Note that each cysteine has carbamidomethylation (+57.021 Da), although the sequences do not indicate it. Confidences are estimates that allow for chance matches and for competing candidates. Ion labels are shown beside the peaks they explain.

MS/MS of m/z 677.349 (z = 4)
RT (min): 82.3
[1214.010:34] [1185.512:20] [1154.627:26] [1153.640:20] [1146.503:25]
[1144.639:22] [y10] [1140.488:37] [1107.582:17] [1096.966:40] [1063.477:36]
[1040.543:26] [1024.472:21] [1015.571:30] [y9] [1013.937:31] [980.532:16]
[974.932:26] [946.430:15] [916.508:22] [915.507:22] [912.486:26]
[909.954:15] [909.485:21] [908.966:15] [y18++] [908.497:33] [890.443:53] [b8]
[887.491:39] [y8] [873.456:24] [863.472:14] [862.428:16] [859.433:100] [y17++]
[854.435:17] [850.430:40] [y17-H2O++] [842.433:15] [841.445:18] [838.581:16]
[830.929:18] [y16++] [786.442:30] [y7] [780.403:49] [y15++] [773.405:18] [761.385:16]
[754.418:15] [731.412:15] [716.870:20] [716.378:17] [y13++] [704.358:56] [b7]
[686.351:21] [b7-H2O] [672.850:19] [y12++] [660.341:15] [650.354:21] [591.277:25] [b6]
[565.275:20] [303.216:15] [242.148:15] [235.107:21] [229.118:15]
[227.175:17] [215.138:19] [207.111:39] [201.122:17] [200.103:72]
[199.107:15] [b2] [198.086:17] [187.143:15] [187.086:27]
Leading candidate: TPSAAYLWVGTGASEAEKTGAQELLR
Match probability: 99%
Alternative assignments: -
PTMs: none
Backbone bonds with an ion: 13 of 25
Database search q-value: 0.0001
From protein: Gelsolin (GSN, P06396)
Location: 598-623
Neutral mass: 2705.367 Da
Order not fixed by the main ion series: T1-P2, S3-Y6, G12-A13, E15-A16, G20-R26

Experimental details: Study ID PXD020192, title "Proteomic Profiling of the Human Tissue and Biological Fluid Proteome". Sampled organism(s): Homo sapiens. The protease used was trypsin. Acquired on Q Exactive HF with HCD.